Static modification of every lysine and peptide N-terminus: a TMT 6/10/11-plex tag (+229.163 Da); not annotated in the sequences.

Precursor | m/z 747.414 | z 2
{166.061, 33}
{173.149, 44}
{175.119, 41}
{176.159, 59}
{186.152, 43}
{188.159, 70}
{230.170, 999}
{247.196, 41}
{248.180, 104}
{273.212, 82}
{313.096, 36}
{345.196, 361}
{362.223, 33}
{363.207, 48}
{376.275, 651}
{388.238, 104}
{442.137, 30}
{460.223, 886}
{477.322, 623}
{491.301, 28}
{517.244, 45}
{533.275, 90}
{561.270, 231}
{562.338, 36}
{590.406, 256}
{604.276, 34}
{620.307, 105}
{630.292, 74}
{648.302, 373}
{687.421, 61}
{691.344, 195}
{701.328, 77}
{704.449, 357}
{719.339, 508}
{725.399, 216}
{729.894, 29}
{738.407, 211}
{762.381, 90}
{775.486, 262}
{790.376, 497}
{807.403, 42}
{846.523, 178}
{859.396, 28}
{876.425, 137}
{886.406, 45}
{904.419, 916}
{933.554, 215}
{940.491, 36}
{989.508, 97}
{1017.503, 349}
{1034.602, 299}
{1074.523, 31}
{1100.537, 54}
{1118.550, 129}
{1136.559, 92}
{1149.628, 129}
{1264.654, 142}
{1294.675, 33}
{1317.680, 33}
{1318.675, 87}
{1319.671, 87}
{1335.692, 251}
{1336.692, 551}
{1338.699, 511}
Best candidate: DDTSAANITK [almost certain]
Modified residues: only the fixed ones; Formula: C57[13C]8H110N14[15N]2O23; Monoisotopic mass: 1492.8139 Da; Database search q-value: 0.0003; Source protein: WASH complex subunit 2 (FAM21, A1ZBW7); Protein's organism: Drosophila melanogaster; Stretches of unproven order: none
Peak annotations:
| m/z | ion |
|---|---|
| 230.170 | cleaved tag |
| 345.196 | b1 |
| 376.275 | y1 |
| 460.223 | b2 |
| 477.322 | y2 |
| 533.275 | a3 |
| 561.270 | b3 |
| 590.406 | y3 |
| 620.307 | a4 |
| 630.292 | b4-18 |
| 648.302 | b4 |
| 687.421 | y4-17 |
| 691.344 | a5 |
| 701.328 | b5-18 |
| 704.449 | y4 |
| 719.339 | b5 |
| 738.407 | precursor-18(2+) |
| 762.381 | a6 |
| 775.486 | y5 |
| 790.376 | b6 |
| 846.523 | y6 |
| 876.425 | a7 |
| 886.406 | b7-18 |
| 904.419 | b7 |
| 933.554 | y7 |
| 989.508 | a8 |
| 1017.503 | b8 |
| 1034.602 | y8 |
| 1100.537 | b9-18 |
| 1118.550 | b9 |
| 1149.628 | y9 |

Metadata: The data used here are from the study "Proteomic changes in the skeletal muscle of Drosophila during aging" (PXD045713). Sample organism: Drosophila melanogaster. Sample conditions: run type: fraction series; strain: w1118; material: thorax (skeletal muscle), male; mixed conditions: age 1 week and 8 weeks; fraction: 3. Cleavage enzyme: trypsin. The peptide ions were fragmented by HCD; the mass spectrometer was Orbitrap Fusion.